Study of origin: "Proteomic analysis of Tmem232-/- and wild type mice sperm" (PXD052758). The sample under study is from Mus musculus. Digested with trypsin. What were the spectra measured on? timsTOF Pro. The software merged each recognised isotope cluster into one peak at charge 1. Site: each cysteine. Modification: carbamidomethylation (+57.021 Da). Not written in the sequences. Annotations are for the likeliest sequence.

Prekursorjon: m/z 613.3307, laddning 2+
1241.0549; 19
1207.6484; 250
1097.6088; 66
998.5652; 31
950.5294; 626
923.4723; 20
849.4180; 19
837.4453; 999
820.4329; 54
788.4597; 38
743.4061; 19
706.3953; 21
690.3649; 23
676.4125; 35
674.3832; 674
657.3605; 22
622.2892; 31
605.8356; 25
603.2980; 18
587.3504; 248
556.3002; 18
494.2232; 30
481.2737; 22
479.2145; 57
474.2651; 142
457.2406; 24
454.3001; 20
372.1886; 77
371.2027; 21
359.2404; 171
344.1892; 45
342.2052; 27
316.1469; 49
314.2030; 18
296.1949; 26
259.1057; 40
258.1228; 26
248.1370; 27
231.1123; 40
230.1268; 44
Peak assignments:
248.1370  a2
258.1228  b2-H2O
259.1057  b2-NH3
359.2404  y3
372.1886  b3-NH3
457.2406  y4-NH3
474.2651  y4
479.2145  int. YSLD
587.3504  y5
622.2892  b5-NH3
657.3605  y6-NH3
674.3832  y6
837.4453  y7
849.4180  b7-H2O
950.5294  y8
Shortlist:
  QFIYSLDLAR (0.99)
PTMs: none | Elemental formula: C57H88N14O16 | Calculated monoisotopic mass: 1224.6503 Da | Error: -2.8 ppm | Source protein: GDP-L-fucose synthase (Gfus, P23591) | Location: 216-225 | Species: Mus musculus